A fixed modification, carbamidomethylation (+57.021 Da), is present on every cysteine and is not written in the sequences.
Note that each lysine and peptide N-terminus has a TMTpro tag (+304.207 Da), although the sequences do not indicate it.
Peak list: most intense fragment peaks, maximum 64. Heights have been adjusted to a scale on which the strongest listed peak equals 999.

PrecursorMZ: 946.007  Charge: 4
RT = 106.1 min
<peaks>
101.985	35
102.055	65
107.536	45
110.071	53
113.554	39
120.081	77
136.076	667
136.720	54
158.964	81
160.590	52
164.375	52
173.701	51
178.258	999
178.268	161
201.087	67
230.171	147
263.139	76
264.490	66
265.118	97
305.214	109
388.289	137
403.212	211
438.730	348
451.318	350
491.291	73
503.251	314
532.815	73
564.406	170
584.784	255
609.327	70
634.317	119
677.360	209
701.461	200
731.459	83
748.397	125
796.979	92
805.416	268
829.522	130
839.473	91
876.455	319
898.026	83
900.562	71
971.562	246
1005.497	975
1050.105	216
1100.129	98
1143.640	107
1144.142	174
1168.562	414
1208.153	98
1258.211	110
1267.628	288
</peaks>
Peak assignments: 102.055 = Imm-E, 110.071 = Imm-H, 120.081 = Imm-F, 136.076 = Imm-Y, 201.087 = internal-EA, 263.139 = internal-YV, 305.214 = tag ion, 451.318 = y1, 491.291 = b1, 564.406 = y2, 677.360 = b3, 701.461 = y3, 731.459 = y8++, 748.397 = b4, 796.979 = y9++, 805.416 = b5, 829.522 = y5, 876.455 = b6, 898.026 = y11++, 900.562 = y6, 971.562 = y12++, 1005.497 = b7, 1100.129 = y15++, 1143.640 = y16++, 1144.142 = y16++ M+1, 1168.562 = b8, 1208.153 = y17++, 1267.628 = b9
Best candidate: WGEAGAEYVVESTGVFTTMEKAGAHLK
Assignment confidence: very high
PTMs: only the fixed ones
Calculated monoisotopic mass: 3780.0014 Da
Matched intensity: 60%
Neutral mass: 3779.999 Da
Order not shown by the fragments: G2-E3, T13-V15, E20-K21, G23-A24

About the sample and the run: The sample was obtained from Mus musculus. Sample conditions: material: heart. Digested with trypsin. Instrument: Orbitrap Fusion Lumos (fragmentation by HCD).